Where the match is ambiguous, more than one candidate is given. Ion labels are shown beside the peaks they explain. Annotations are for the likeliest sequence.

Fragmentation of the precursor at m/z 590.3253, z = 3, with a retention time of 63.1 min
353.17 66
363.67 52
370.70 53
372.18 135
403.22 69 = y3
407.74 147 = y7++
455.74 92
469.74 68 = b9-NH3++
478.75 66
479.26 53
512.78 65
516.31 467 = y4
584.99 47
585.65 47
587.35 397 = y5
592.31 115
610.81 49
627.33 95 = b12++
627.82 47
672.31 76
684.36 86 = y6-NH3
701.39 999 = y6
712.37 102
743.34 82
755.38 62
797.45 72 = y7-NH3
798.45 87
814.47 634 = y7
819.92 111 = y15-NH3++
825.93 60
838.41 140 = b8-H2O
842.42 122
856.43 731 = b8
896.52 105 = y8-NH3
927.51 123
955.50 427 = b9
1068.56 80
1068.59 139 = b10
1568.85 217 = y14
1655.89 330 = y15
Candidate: LSQDRANAVLNALVER
Estimated confidence: confident
Lower-ranked matches: -
Formula: C74H129N25O25
Share of listed intensity explained: 76%
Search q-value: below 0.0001

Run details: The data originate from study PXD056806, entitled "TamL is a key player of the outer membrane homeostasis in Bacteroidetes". Taxon: Flavobacterium johnsoniae. Experimental condition: medium: CYE medium. Digest: trypsin. Acquired on timsTOF Pro.